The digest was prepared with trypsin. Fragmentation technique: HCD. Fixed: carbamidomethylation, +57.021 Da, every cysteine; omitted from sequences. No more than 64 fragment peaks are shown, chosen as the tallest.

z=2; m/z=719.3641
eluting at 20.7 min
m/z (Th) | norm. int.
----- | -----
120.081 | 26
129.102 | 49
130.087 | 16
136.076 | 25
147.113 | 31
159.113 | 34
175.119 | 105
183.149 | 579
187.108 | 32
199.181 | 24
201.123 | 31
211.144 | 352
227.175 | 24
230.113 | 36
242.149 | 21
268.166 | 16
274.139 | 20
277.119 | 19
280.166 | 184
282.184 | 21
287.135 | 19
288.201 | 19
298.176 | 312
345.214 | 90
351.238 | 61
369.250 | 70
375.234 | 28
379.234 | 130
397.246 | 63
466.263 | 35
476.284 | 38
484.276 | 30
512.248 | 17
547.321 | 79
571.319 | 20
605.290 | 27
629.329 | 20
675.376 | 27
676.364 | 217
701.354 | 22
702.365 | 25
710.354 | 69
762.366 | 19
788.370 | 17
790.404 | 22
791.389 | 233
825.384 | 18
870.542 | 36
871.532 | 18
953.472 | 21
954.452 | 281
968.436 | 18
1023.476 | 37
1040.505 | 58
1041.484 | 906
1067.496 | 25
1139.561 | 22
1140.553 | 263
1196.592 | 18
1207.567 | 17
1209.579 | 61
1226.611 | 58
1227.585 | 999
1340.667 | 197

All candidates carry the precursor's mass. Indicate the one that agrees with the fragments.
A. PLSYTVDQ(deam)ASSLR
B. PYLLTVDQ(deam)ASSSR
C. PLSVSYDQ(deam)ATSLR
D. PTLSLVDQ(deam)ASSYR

Selected: C, PLSVSYDQ(deam)ATSLR. For the b and y ions, the match counts are 8 for A, 2 for B, 17 for C and 3 for D.

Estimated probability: 99%
What each peak is: 1227.585 = y11, 1041.484 = y9, 183.149 = a2, 211.144 = b2, 298.176 = b3, 954.452 = y8, 1140.553 = y10, 791.389 = y7, 676.364 = y6, 1340.667 = y12, 280.166 = b3-H2O, 379.234 = b4-H2O, 175.119 = y1, 547.321 = y5, 369.250 = a4, 710.354 = p-H2O++, 397.246 = b4, 1209.579 = y11-H2O, 476.284 = y4, 1023.476 = y9-H2O, 466.263 = b5-H2O, 159.113 = int(SV-CO), 187.108 = int(SV), 201.123 = int(LS), 484.276 = b5, 375.234 = y3, 605.290 = y11-H2O++, 136.076 = imm Y, 274.139 = int(SVS), 629.329 = b6-H2O, 288.201 = y2, 762.366 = b7